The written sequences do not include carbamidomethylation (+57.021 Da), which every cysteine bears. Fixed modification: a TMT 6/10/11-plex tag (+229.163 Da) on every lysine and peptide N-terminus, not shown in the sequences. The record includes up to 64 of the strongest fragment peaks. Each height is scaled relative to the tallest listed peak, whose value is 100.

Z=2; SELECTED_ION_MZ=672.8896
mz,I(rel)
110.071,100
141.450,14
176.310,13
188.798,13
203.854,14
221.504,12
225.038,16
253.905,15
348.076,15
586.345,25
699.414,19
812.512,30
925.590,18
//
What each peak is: 110.071 = imm(H), 586.345 = b3, 699.414 = b4, 812.512 = b5, 925.590 = b6
Candidate: LQDLLLHYT
Confidence in the match: very strong
Not ruled out: none found
Formula: C60[13C]4H102N13[15N]O17; Precursor error: -0.4 ppm; From protein: SH2 domain-containing protein 2A (SH2D2A, Q9NP31); Residues: 163-171; Organism: Homo sapiens; Neutral mass: 1343.765 Da; Cleavage: one end was not made by the enzyme; Order taken from the database: L1-D3, H7-T9

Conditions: Origin (species): Homo sapiens. Protease used: trypsin.